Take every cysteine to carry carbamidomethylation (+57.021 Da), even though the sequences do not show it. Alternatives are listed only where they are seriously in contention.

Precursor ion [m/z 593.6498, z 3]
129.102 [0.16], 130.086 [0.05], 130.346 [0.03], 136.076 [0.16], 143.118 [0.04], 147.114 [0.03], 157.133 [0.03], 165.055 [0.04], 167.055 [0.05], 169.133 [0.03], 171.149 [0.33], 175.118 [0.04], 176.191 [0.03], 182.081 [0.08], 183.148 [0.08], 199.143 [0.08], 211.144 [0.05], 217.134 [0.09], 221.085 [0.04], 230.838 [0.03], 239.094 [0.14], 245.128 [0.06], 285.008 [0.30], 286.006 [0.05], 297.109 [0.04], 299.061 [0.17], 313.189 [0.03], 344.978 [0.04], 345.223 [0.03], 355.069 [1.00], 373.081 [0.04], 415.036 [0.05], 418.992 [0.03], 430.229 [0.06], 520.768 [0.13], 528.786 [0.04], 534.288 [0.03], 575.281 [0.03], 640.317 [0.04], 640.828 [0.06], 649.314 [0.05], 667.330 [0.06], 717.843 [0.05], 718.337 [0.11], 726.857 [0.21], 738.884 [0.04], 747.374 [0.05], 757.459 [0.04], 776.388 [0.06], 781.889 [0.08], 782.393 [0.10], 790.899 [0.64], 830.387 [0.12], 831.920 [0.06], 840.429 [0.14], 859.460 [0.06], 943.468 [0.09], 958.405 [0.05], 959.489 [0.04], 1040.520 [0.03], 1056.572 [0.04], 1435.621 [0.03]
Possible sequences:
1. VVSNVSEAVVGVVNIQK with a calcium ion in place of two protons (+37.947 Da) (unlocalised)	0.40
Identified fragments:
y1-H2O 129.102
y1-NH3 130.086
y1 147.114
a2 171.149
b2 199.143
internal-VVN 313.189
y12^2 640.828
y14-NH3^2 738.884
y14^2 747.374
y7 757.459
y15-H2O^2 781.889
y15-NH3^2 782.393
y15^2 790.899
y16-NH3^2 831.920
y16^2 840.429

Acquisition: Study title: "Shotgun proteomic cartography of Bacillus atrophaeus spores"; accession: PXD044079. Sample: Bacillus atrophaeus ATCC 9372. Protease used: trypsin. The instrument in this experiment was Q Exactive HF.